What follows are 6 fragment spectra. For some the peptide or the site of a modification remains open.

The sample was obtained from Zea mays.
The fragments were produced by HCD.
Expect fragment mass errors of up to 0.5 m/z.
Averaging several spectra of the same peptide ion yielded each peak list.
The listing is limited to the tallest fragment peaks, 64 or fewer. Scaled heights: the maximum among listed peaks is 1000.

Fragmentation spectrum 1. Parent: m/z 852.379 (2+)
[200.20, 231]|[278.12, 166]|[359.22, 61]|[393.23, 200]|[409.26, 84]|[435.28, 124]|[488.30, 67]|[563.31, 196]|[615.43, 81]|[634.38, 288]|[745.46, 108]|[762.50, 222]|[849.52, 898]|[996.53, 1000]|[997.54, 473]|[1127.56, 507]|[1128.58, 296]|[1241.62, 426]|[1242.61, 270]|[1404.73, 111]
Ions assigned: 359.22 (y3-H2O); 435.28 (a4); 563.31 (y5); 634.38 (y6); 745.46 (y7-NH3); 762.50 (y7); 849.52 (y8); 996.53 (y9); 997.54 (y9 13C); 1127.56 (y10); 1128.58 (y10 13C); 1241.62 (y11); 1242.61 (y11 13C); 1404.73 (y12)
ID: IADYNMFSQAADMAR
Match confidence: 0.99
Runners-up: none found
Bond coverage: 8 of 14
Stretches of unproven order: I1-D3, A11-R15

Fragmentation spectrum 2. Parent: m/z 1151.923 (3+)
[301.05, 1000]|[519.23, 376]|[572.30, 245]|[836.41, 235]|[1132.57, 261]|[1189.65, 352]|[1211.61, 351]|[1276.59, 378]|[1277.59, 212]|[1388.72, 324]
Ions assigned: 301.05 (b2); 519.23 (y4); 572.30 (a5); 836.41 (y7); 1388.72 (y13)
ID: HYADLASKPFFQGLVDYIISGPVVAM[+15.9949]VWEGK
Match confidence: 0.60
Runners-up: none found

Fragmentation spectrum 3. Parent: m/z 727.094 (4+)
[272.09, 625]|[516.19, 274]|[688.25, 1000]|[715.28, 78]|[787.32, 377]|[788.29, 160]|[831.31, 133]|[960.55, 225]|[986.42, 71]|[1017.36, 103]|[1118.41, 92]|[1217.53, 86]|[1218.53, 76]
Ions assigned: 272.09 (y2); 516.19 (y4); 688.25 (y6); 787.32 (y7); 788.29 (y7 13C); 831.31 (b15²⁺); 960.55 (b17²⁺); 986.42 (y9); 1017.36 (b9); 1118.41 (b10); 1217.53 (b11); 1218.53 (b11 13C)
ID: KEEVLDTSDTVSKDNEEQAVTADEPR
Match confidence: 0.90
Runners-up: none found
Bond coverage: 9 of 25
Stretches of unproven order: K1-D9, S12-N15, Q18-A19, T21-A22, D23-E24, P25-R26

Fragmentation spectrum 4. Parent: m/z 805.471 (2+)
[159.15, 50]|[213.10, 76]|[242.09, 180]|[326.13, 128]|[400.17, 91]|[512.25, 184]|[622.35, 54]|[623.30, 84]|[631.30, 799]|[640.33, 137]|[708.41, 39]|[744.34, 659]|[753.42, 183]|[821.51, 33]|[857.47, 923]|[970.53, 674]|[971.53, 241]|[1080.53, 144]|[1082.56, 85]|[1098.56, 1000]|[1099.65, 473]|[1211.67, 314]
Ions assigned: 512.25 (b5); 622.35 (b6-H2O); 623.30 (b6-NH3); 631.30 (y5); 640.33 (b6); 744.34 (y6); 753.42 (b7); 857.47 (y7); 970.53 (y8); 971.53 (y8 13C); 1080.53 (y9-H2O); 1098.56 (y9); 1099.65 (y9 13C); 1211.67 (y10)
ID: GIDLIQLIIPDLMR
Match confidence: 0.90
Runners-up: none found
Bond coverage: 6 of 13
Stretches of unproven order: G1-L4, P10-R14

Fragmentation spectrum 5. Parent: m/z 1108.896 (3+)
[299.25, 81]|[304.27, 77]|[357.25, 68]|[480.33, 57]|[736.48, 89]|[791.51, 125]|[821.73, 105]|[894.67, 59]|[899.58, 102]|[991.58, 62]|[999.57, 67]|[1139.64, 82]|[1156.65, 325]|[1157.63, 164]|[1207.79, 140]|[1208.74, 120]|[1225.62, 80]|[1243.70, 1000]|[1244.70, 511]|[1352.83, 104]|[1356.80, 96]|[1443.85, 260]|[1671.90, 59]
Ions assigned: 304.27 (y2); 736.48 (b6); 899.58 (b7); 1139.64 (b10-NH3); 1156.65 (b10); 1157.63 (b10 13C); 1243.70 (y11); 1244.70 (y11 13C); 1352.83 (b12); 1356.80 (y12); 1443.85 (y13); 1671.90 (y15)
ID: HHSVQFYVSAPVTSIDLSLPSGDEIVIEER
Match confidence: 0.90
Runners-up: none found
Bond coverage: 9 of 29
Protein: Methylthioribose-1-phosphate isomerase (IDI2, B6TZD1)
Stretches of unproven order: H1-F6, V8-A10, P11-V12, T13-I15, D16-L17, P20-E28, E29-R30

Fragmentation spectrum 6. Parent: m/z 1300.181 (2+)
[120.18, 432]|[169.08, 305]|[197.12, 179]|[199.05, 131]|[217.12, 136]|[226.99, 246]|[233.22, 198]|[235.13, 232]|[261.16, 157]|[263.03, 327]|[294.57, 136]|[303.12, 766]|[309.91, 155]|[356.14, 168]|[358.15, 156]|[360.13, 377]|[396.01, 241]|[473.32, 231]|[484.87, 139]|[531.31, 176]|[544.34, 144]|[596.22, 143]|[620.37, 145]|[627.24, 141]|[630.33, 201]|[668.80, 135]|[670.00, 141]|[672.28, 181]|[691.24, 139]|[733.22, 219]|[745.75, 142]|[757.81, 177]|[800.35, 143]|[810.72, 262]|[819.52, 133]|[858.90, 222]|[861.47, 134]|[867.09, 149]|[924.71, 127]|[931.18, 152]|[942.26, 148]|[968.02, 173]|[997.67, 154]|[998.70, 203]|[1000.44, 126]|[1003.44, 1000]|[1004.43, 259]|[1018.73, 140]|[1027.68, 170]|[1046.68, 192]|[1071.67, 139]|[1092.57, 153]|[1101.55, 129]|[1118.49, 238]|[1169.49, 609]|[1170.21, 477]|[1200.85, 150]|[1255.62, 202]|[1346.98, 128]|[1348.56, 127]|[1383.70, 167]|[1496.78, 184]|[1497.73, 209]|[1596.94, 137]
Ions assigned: 233.22 (a2); 261.16 (b2); 303.12 (y2); 358.15 (b3); 531.31 (y4); 620.37 (b5); 630.33 (y5); 1003.44 (y8); 1004.43 (y8 13C); 1101.55 (y9-NH3); 1118.49 (y9); 1170.21 (y20²⁺); 1255.62 (y10); 1383.70 (y11); 1496.78 (y12); 1497.73 (y12 13C); 1596.94 (b14)
ID: FIPVYLAQ[+0.9840]GILQHDPFEVLDQR
Match confidence: 0.90
Runners-up: FIPVYLAQGILQ[+0.9840]HDPFEVLDQR, probability 0.05
Bond coverage: 11 of 21
Stretches of unproven order: F1-I2, V4-Y5, L6-I10, P15-E17, L19-D20, Q21-R22